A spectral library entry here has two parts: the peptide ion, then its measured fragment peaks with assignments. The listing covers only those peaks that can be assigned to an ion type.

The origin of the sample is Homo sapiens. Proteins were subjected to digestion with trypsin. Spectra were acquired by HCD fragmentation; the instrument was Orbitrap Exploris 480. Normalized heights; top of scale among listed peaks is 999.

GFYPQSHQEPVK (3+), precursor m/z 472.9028
147.113|541 [y1]
177.102|999 [a2]
205.098|181 [b2]
343.236|190 [y3]
454.267|56 [y4-H2O]
467.741|74 [y8-H2O 2+]
476.748|78 [y8 2+]
516.270|52 [y9-H2O 2+]
525.274|893 [y9 2+]
598.295|63 [y10-NH3 2+]
600.337|59 [y5]
606.804|287 [y10 2+]
707.312|136 [int PQSHQE]
737.395|95 [y6]
824.426|394 [y7]
935.459|68 [y8-NH3]
952.486|157 [y8]
Confidence: high

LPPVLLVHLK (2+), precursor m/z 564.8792
129.103|140 [y1-H2O]
130.086|50 [y1-NH3]
147.113|95 [y1]
183.149|444 [a2]
211.145|261 [b2]
260.198|64 [y2]
397.257|117 [y3]
459.811|127 [y8 2+]
496.326|57 [y4]
508.339|706 [y9 2+]
609.413|65 [y5]
722.496|124 [y6]
821.566|74 [y7]
918.616|999 [y8]
Confidence: high

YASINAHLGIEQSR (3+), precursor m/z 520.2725
158.093|112 [y1-NH3]
175.119|508 [y1]
207.113|999 [a2]
235.108|347 [b2]
315.167|142 [int SIN]
470.258|228 [y8 2+]
562.795|204 [y10 2+]
619.338|125 [y11 2+]
632.342|250 [y5]
662.853|667 [y12 2+]
689.362|940 [y6]
802.446|664 [y7]
939.503|381 [y8]
1010.535|135 [y9]
1124.586|159 [y10]
Confidence: high